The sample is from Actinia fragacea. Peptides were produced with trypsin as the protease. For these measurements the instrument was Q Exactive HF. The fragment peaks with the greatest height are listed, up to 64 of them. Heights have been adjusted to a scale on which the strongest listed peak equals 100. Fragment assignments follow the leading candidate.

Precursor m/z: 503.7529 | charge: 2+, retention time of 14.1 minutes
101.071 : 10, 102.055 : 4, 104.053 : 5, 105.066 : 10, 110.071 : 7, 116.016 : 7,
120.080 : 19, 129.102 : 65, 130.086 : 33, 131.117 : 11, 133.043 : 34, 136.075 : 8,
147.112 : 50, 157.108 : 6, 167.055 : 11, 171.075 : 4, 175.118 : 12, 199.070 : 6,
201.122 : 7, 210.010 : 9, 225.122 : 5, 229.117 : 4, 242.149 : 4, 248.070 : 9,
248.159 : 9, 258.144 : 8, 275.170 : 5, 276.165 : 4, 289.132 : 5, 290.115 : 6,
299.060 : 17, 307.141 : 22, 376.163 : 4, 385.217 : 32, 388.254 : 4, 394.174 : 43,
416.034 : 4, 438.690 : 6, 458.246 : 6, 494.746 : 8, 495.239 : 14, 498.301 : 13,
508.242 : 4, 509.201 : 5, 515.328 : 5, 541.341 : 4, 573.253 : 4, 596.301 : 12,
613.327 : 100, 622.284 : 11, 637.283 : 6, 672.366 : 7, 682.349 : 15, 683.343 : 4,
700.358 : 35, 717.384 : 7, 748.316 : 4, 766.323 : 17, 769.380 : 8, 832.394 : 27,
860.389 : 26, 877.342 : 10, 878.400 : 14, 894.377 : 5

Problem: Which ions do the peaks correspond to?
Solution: y1 +K 147.112 | y2 +C[+57.0215] 307.141 | y3 +S 394.174 | y4 +D 509.201 | y5 +L 622.284 | b3 +RLD 385.217 | b4 +L 498.301 | b5 +D 613.327 | b6 +S 700.358 | b7 +C[+57.0215] 860.389 | y1-H2O 129.102 | y1-NH3 130.086 | y2-H2O 289.132 | y2-NH3 290.115 | y3-H2O 376.163 | b5-NH3 596.301 | b6-H2O 682.349 | a6 672.366 | a7 832.394 | prec-H2O²⁺ 494.746 | prec-NH3²⁺ 495.239 | int. LD-CO 201.122 | int. LD 229.117 | int. SC[+57.0215] 248.070 | imm C(cam) 133.043

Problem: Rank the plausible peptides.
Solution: RLDLDSC[+57.0215]K
Assignment confidence: confident
Further peaks fit a co-eluting peptide: LQEEMETK (2+), giving b2 242.149 | y2 248.159 | y4 508.242 | y5 637.283 | y6 766.323 | y7 894.377